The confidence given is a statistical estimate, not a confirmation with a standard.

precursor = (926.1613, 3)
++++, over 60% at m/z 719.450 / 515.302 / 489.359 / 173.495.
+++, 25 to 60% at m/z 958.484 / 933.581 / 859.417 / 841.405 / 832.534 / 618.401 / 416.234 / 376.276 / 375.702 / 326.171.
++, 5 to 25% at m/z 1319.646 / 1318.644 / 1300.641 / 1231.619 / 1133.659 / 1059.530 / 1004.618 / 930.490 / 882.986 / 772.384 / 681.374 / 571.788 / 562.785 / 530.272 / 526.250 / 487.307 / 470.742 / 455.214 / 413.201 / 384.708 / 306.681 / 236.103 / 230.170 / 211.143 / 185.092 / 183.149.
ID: (+229.16)-GEVPC(+57.02)SVTTASPLDEATLTELK(+229.16)
Estimated confidence: very high, 99%
PTMs: a TMT 6/10/11-plex tag on the N-terminus, carbamidomethylation on C5 and a TMT 6/10/11-plex tag on K22; Chemical formula: C114[13C]8H204N26[15N]2O42S; Precursor error: +0.1 ppm; Intensity explained: 80%; Cleavages seen: 16 of 21; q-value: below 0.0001; Observed mass: 2775.462 Da; Order not shown by the fragments: G1-E2, P4-C5, T9-A10, P12-D14
Ions assigned: 376.276 y1, 489.359 y2, 618.401 y3, 719.450 y4, 832.534 y5, 933.581 y6, 1004.618 y7, 1133.659 y8, 416.234 b2, 515.302 b3, 772.384 b5, 859.417 b6, 958.484 b7, 1059.530 b8, 1231.619 b10, 1318.644 b11, 841.405 b6-H2O, 1300.641 b11-H2O, 487.307 a3, 930.490 a7, 183.149 int. PL-CO, 185.092 int. SP, 211.143 int. PL, 326.171 int. EVP, 413.201 int. SPLD, 455.214 int. PLDE, 526.250 int. PLDEA, 230.170 tag ion, 1319.646 b11+i

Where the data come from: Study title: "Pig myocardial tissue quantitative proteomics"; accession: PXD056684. The material is from Sus scrofa domesticus. Recorded for this sample: strain: Large White; material: myocardial tissue. Protease for the digest: trypsin. MS instrument: Orbitrap Fusion | fragmentation: HCD.